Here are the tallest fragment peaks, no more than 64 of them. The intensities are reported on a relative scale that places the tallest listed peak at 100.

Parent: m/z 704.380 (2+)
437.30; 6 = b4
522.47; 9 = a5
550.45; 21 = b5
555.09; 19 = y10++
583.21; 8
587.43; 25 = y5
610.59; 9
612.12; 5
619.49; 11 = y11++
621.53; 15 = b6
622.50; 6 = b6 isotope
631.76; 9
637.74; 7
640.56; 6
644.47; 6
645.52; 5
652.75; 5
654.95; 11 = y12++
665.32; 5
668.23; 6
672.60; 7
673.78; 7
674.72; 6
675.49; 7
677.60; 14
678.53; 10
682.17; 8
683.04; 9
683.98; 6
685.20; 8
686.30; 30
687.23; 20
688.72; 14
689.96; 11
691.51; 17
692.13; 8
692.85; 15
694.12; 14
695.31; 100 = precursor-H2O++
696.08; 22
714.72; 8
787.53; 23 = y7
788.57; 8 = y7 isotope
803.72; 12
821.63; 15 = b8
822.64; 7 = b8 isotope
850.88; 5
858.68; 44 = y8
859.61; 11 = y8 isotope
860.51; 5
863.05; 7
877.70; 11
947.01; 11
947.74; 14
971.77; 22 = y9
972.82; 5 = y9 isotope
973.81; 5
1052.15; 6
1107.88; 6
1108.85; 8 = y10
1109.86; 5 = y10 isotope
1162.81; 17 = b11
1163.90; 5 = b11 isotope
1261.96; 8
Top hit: VAEHLASLPEDVK
How sure: 99%
Modifications: none
Formula: C62H102N16O21
Intensity explained: 50%
Organism: Selaginella moellendorffii
Precursor neutral mass: 1406.745 Da
Stretches of unproven order: S7-L8, P9-D11, V12-K13

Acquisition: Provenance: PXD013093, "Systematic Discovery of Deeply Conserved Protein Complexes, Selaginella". The material is from Selaginella moellendorffii. Experimental condition: run type: fraction series; material: green tissue; extract: native protein extract, size exclusion chromatography; fraction: SEC fraction 20. Proteins were digested with trypsin. Note that the instrument was Orbitrap Fusion Lumos. Fragments were measured at unit resolution, so match them within 0.5 m/z.